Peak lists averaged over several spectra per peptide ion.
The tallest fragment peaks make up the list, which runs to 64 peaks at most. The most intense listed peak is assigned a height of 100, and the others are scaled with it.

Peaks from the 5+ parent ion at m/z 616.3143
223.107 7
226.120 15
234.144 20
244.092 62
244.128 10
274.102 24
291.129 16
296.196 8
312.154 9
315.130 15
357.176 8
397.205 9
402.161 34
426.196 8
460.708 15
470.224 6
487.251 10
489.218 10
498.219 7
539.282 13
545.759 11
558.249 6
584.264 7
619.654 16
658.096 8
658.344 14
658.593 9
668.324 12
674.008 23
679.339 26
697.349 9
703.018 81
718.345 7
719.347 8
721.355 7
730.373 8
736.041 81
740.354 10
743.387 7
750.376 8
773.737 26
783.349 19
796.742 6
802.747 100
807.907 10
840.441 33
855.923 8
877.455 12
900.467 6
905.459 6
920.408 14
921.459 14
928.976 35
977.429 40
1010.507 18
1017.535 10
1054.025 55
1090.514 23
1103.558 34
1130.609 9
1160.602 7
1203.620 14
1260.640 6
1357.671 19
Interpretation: GVSADQISIVSYGKEK(+58.01)PAVLGHDEAAYSK - 90%
PTMs: carboxymethylation on K16
Intensity explained: 30%
Protein's organism: Escherichia coli
Peak identities:
977.43 y9
402.16 int SADQ
679.34 y13^2+
274.10 int SAD
1090.51 y10
234.14 y2
783.35 y7
1357.67 y13
460.71 y8^2+
315.13 int ADQ
226.12 b3-H2O
920.41 y8
539.28 y5
668.32 y6
545.76 y10^2+
740.35 b8-H2O
244.13 b3
489.22 y9^2+
397.21 y3
357.18 int DQI
558.25 b6
900.47 b17-H2O^2+

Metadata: The analysed material came from Escherichia coli. Fragmentation was carried out by HCD.